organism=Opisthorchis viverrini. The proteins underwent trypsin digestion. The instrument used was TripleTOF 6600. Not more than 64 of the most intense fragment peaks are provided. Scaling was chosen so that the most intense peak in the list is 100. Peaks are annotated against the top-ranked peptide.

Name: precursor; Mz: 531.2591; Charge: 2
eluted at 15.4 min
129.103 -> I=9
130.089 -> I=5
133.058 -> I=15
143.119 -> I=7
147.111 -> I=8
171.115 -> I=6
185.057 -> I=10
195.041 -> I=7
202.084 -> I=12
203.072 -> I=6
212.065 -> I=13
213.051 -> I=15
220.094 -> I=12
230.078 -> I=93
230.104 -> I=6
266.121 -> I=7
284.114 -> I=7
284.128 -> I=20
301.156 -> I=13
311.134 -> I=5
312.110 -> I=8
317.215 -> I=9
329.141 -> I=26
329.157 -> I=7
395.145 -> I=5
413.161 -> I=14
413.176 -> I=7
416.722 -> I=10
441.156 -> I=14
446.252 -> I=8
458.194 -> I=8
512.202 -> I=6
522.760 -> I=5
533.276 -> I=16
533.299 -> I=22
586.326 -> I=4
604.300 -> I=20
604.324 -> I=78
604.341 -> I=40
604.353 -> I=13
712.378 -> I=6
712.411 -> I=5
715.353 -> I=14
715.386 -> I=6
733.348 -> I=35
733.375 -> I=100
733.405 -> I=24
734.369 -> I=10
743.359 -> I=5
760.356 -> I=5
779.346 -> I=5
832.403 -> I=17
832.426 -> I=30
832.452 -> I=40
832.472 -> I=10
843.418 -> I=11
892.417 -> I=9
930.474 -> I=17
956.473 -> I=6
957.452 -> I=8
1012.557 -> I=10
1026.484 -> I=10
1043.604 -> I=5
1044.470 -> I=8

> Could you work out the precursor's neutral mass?
(m/z − 1.00728) × 2 = 1060.504 Da.

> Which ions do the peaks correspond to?
147.111 is y1, 317.215 is y3, 446.252 is y4, 533.299 is y5, 604.324 is y6, 733.375 is y7, 832.452 is y8, 416.722 is y8++, 230.078 is b2, 329.141 is b3, 458.194 is b4, 129.103 is y1-H2O, 130.089 is y1-NH3, 586.326 is y6-H2O, 715.353 is y7-H2O, 212.065 is b2-H2O, 213.051 is b2-NH3, 311.134 is b3-H2O, 441.156 is b4-NH3, 512.202 is b5-NH3, 202.084 is a2, 301.156 is a3

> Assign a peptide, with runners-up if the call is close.
DNVEASEGIK
Confidence: 0.99

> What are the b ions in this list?
b2, b3 and b4.

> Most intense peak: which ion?
Ion y7 is the peak at m/z 733.375: the last 7 residues (EASEGIK), charge 1+.

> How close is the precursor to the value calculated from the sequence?
Compared with the calculated m/z (531.2591), the error amounts to 0.0 ppm.

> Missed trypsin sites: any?
No, none.